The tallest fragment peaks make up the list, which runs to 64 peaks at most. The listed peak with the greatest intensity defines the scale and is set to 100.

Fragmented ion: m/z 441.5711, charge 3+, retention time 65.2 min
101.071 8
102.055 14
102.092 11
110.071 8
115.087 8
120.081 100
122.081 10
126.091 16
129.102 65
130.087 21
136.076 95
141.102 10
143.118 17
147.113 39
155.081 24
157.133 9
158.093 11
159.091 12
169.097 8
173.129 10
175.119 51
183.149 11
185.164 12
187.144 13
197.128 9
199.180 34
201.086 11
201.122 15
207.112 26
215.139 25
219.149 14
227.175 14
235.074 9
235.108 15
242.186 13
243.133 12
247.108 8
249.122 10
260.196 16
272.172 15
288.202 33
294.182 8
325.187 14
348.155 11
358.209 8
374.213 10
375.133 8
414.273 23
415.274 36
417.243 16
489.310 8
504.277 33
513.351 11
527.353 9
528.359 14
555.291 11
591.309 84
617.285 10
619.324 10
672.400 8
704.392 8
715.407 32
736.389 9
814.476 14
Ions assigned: 175.119 y1 +R, 288.202 y2 +L, 417.243 y3 +E, 504.277 y4 +S, 591.309 y5 +S, 704.392 y6 +L, 227.175 b2 +II, 374.213 b3 +M[Oxidation], 158.093 y1-NH3, 199.180 a2, 102.055 E immonium
Best match: IIM[Oxidation]SSALSSELR (confidence 99%)
Modified residues: oxidation on M3
Elemental formula: C55H99N15O20S
Calculated mass: 1321.6912 Da
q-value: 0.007
Protein: KOW domain-containing protein (PANT1444_LOCUS5084, A0A7S0HHD8)
Protein positions: 48-59
Measured neutral mass: 1321.691 Da

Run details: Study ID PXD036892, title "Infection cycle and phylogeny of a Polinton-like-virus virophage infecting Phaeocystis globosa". The study isolates and characterises a virophage (PgVV-14T) that co-infects the alga Phaeocystis globosa together with the giant virus PgV-14T. Proteomics was done on purified viral particles, a virophage-only lysate, and infected versus control cells at early, middle and late infection (4, 6 and 8 h). Conditions of this sample: method: Q Exactive HF. Proteins were digested with trypsin. Peptides were fragmented with HCD.